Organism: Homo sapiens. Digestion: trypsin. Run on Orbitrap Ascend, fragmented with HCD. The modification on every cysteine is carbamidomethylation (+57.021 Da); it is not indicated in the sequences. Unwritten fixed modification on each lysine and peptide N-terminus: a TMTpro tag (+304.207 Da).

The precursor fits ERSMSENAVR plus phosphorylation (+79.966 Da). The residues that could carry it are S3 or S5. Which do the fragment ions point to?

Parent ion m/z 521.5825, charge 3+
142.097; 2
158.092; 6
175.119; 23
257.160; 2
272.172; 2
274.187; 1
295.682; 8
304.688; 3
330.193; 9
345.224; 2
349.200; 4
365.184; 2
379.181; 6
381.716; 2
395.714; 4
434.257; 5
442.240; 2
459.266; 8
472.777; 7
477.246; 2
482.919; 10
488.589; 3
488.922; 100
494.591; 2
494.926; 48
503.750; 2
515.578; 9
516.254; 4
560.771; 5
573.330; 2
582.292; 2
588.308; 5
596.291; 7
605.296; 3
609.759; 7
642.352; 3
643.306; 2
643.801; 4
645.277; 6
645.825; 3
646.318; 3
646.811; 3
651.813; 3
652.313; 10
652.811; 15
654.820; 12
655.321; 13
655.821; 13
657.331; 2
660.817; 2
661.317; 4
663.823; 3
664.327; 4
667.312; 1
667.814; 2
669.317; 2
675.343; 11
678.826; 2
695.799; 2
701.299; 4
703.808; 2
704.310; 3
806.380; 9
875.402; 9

On the basis of b3²⁺ at 379.181, y6 at 675.343 and y7 at 806.380, the site that fits is S3, not S5. The site is S3, that is, ERS(ph)MSENAVR.

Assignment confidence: secure, 99%
Labelled peaks:
mz,ion
175.119,y1 +R
274.187,y2 +V
345.224,y3 +A
459.266,y4 +N
588.308,y5 +E
675.343,y6 +S
806.380,y7 +M
434.257,b1 +E
295.682,b2²⁺ +R
379.181,b3²⁺ +S(ph)
609.759,b7²⁺
645.277,b8²⁺ +A
158.092,y1-NH3
257.160,y2-NH3
442.240,y4-NH3
657.331,y6-H2O
875.402,y8-H3PO4
516.254,y9-H3PO4²⁺
573.330,b2-NH3
330.193,b3-H3PO4²⁺
395.714,b4-H3PO4²⁺
503.750,b6-H3PO4²⁺
560.771,b7-H3PO4²⁺
596.291,b8-H3PO4²⁺
645.825,b9-H3PO4²⁺
488.922,p-H3PO4³⁺
515.578,p-H2O³⁺